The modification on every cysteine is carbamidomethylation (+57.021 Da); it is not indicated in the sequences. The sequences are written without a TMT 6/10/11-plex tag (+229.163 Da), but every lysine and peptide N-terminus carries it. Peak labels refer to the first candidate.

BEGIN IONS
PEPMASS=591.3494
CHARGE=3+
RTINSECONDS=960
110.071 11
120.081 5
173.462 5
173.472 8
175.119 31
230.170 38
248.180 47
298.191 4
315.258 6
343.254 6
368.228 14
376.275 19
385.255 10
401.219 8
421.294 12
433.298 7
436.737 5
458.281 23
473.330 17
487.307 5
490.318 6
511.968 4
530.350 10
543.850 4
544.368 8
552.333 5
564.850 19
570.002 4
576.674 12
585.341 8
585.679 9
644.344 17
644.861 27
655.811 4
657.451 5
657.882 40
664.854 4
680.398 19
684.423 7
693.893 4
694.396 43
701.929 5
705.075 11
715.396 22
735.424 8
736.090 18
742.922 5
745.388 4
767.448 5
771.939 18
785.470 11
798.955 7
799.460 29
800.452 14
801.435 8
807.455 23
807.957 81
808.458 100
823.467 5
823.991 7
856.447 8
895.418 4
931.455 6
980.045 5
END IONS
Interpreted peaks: {"694.396": "b9(2+)", "657.882": "y10(2+)", "230.170": "cleaved tag", "175.119": "y1", "799.460": "b11(2+)", "644.861": "b8(2+)", "458.281": "b2", "715.396": "y11(2+)", "564.850": "y8(2+)", "644.344": "b4", "368.228": "y3-NH3", "421.294": "y5(2+)", "385.255": "y3", "585.679": "prec-H2O(3+)+i", "585.341": "prec-H2O(3+)", "931.455": "b7", "343.254": "b1", "315.258": "a1", "742.922": "b10(2+)", "487.307": "a3", "745.388": "b5"}
Possible identities: {"IDGETGEKVPLR": 0.99}
Calculated mass: 1771.0245 Da; Precursor error: +1.0 ppm; Share of listed intensity explained: 40%; Bond coverage: 9 of 11; Observed mass: 1771.026 Da; Residues whose order the peaks leave open: G3-E4, G6-E7

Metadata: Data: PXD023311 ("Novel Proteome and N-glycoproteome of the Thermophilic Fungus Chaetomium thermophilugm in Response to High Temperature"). This one is from Thermochaetoides thermophila. Conditions of this sample: strain: CGMCC 3.17990; material: mycelium; medium: CCM medium; time: 3 days growth; temperature: 30, 50 and 55 °C mixed in one TMT set; fraction: 15. Protease for the digest: trypsin. Which instrument and fragmentation? Q Exactive Plus and HCD.